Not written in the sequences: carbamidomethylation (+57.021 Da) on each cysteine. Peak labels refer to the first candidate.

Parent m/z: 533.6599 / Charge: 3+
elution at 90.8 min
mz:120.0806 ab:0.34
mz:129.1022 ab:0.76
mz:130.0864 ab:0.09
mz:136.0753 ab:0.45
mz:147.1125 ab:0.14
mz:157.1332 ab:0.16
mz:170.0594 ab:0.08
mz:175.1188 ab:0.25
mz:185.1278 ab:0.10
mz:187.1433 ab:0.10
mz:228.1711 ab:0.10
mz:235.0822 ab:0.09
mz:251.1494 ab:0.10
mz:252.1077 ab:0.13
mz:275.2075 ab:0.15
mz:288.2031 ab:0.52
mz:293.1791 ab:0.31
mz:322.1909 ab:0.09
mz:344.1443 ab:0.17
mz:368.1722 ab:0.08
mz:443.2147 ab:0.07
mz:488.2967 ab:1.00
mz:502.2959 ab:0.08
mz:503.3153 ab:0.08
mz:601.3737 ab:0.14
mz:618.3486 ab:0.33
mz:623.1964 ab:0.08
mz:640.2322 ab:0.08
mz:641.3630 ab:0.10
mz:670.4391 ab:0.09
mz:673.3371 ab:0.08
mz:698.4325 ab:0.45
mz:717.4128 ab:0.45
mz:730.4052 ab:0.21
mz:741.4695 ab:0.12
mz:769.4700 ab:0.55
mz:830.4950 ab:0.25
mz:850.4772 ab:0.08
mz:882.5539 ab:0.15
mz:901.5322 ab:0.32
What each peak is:
488.30 b4
129.10 y1-H2O
769.47 b7
717.41 y6
698.43 b6
120.08 F immonium
618.35 y5
901.53 y8
293.18 b5++
830.50 y7
344.14 int. VDE
157.13 int. LA-CO
882.55 b8
275.21 y2
147.11 y1
185.13 int. LA
228.17 int. VK
670.44 a6
130.09 y1-NH3
503.32 y4
443.21 int. VDEV
Sequences that fit:
* RLAFPLAIVDEVKK (confidence 99%)
Modified residues: none
Formula: C75H127N19O19
Calculated mass: 1597.9556 Da
Mass error: +1.4 ppm
Bonds covered: 9 of 13
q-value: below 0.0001
Precursor neutral mass: 1597.958 Da

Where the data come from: The material is from Bacillus atrophaeus ATCC 9372. Recorded for this sample: strain: ATCC 9372; material: spores; extract: SDS-PAGE single band, trypsin digest. The protease here was trypsin. Note that the instrument was Q Exactive HF.